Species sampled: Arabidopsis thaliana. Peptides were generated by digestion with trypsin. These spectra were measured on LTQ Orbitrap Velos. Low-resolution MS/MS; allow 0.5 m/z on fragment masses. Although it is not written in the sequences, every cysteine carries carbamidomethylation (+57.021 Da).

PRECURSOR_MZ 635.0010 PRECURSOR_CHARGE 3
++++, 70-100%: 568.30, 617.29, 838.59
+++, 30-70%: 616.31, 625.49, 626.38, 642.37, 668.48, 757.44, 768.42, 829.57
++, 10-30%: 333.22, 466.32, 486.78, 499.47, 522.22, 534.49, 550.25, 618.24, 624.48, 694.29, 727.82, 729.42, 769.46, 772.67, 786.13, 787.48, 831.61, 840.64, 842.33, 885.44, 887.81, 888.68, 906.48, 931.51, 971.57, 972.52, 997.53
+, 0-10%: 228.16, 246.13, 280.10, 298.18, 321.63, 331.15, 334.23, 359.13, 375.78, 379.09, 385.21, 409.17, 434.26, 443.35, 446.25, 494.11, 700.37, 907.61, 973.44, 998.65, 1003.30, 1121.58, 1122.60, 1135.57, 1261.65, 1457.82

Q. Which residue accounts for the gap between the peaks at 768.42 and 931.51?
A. A gap of 163.09 fits tyrosine (Y), residue mass 163.06.

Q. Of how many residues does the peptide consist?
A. 18 residues long.

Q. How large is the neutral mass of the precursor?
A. Take the m/z, subtract 1.00728, multiply what remains by 3, and you get 1901.981 Da.

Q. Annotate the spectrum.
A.
mz,ion
246.13,y2 +AR
333.22,y3 +S
446.25,y4 +L
642.37,y6 +PV
321.63,y6 2+
757.44,y7 +D
885.44,y8 +Q
443.35,y8 2+
972.52,y9 +S
486.78,y9 2+
1135.57,y10 +Y
668.48,y12 2+ +SI
838.59,y16 2+
768.42,b8
931.51,b9 +Y
466.32,b9 2+
1261.65,b12 +SQD
1457.82,b14 +PV
729.42,b14 2+
786.13,b15 2+ +L
829.57,b16 2+ +S
550.25,b6-H2O
568.30,b6 or y10 2+
769.46,b8 isotope
973.44,y9 isotope

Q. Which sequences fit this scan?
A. VQPSGVSIYSQDPVLSAR (99%)

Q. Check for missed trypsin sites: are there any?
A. Zero.

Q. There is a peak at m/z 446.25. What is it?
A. mz=446.25; ion=y4; description=the last 4 residues (LSAR), charge 1+

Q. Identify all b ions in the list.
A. b8, b9, b12, b14, b15 and b16.